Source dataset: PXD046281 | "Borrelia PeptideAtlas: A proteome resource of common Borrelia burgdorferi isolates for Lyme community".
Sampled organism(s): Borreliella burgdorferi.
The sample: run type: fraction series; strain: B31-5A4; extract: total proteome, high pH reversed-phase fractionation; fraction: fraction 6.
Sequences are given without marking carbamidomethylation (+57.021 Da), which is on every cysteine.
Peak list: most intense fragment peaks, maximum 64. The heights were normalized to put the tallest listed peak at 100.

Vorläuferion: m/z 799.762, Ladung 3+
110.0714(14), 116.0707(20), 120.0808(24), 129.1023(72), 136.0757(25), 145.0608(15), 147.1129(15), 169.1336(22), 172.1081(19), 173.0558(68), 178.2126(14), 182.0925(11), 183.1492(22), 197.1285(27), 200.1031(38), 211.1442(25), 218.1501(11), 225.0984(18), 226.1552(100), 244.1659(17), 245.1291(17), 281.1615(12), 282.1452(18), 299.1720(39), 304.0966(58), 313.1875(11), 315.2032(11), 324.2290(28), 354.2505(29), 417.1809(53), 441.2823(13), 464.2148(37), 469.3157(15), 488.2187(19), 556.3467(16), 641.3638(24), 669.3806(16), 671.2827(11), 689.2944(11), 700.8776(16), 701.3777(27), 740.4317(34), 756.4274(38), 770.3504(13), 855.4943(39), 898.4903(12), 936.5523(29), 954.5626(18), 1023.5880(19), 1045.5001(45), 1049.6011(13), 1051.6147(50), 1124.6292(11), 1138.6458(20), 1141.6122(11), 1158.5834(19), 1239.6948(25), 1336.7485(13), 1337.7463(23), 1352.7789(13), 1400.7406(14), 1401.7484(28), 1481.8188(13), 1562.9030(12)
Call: (ac)-EMLAN(deam)SVKELTSPVVAESPKKP
Confidence: fairly confident, 95%
Competing matches: -
Elemental formula: C105H177N25O36S
Monoisotopic mass: 2396.2509 Da
Matched intensity: 35%
Ion assignments: y1 at 116.0707; y2-H2O at 226.1552; y2 at 244.1659; SPK internal at 313.1875; SVK internal at 315.2032; y3-H2O at 354.2505; SPKK internal at 441.2823; y4 at 469.3157; y5 at 556.3467; y7 at 756.4274; y8 at 855.4943; y9-H2O at 936.5523; y9 at 954.5626; b9 at 1045.5001; y10 at 1051.6147; y11 at 1138.6458; b21(2+) at 1141.6122; b10 at 1158.5834; y12 at 1239.6948; y13 at 1352.7789; y14 at 1481.8188